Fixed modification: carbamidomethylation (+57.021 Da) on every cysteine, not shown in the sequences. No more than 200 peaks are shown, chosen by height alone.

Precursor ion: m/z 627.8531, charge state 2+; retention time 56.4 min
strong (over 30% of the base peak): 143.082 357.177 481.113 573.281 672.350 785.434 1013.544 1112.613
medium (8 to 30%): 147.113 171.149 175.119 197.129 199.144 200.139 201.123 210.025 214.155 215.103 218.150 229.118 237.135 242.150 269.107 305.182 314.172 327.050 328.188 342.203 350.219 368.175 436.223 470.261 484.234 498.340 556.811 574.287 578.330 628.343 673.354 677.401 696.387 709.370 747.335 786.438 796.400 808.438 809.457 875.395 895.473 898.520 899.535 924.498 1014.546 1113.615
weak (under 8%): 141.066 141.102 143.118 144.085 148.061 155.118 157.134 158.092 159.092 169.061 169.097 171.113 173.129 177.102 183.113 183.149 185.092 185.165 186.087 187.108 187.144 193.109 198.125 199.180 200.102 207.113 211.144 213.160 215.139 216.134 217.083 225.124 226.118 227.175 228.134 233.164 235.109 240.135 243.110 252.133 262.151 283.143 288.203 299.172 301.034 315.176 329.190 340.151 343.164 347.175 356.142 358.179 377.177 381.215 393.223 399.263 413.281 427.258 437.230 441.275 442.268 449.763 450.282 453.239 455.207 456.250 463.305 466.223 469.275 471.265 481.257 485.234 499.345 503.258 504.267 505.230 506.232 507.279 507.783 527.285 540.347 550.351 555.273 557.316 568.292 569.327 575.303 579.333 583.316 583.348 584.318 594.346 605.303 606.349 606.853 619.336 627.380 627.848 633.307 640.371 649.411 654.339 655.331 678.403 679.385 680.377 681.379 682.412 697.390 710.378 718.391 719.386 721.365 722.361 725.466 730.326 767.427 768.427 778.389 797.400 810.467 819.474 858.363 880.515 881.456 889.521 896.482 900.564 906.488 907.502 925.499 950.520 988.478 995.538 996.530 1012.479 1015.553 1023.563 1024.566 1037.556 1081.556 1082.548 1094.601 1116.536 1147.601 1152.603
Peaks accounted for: b1 (143.082), b1 iso1 (144.085), int IV-CO (185.165), int VD-CO (187.108), int SK-H2O (198.125), int LI-CO (199.180), y2-H2O (200.139), y2-NH3 (201.123), int IV (213.160), a2 (214.155), int VD (215.103), int SK (216.134), y2 (218.150), int LI (227.175), int DL (229.118), int VH (237.135), b2 (242.150), int HM (269.107), y3 (305.182), int VDL (328.188), int VDL iso1 (329.190), int DLI (342.203), int MSK (347.175), int IVH (350.219), b3 (357.177), b3 iso1 (358.179), int VHM (368.175), y7^2 (393.223), y4 (436.223), y4 iso1 (437.230), a4 (442.268), y8^2 (449.763), int VHMS (455.207), int LIVH (463.305), b4 (470.261), b4 iso1 (471.265), int IVHM (481.257), int HMSK (484.234), int HMSK iso1 (485.234), y9^2 (507.279), y9^2 iso1 (507.783), y5-H2O (555.273), y10^2 (556.811), y10^2 iso1 (557.316), y5 (573.281), y5 iso1 (574.287), b5 (583.348), precursor-NH3^2 (619.336), precursor^2 (627.848), y6-H2O (654.339), y6 (672.350), y6 iso1 (673.354), b6 (682.412), y7-H2O (767.427), y7-H2O iso1 (768.427), y7 (785.434), y7 iso1 (786.438), b7 (819.474), y8-H2O (880.515), y8 (898.520), b8 (950.520), y9-H2O (995.538), y9 (1013.544), y9 iso1 (1014.546), y9 iso2 (1015.553), y10-H2O (1094.601), y10 (1112.613), y10 iso1 (1113.615)
Rank 1: (+43.01)-VVDLIVHMSKA
Estimated confidence: 80%
Lower-ranked matches: other - 20%
Neutral mass: 1253.692 Da

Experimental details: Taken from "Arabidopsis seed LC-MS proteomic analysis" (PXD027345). The sample comes from Arabidopsis thaliana. The sample: strain: Columbia-0; material: germinating seeds; genotype: wild type; extract: total protein, chloroform/methanol precipitation, tryptic digest. Digest: trypsin. Setup: Q Exactive HF, HCD.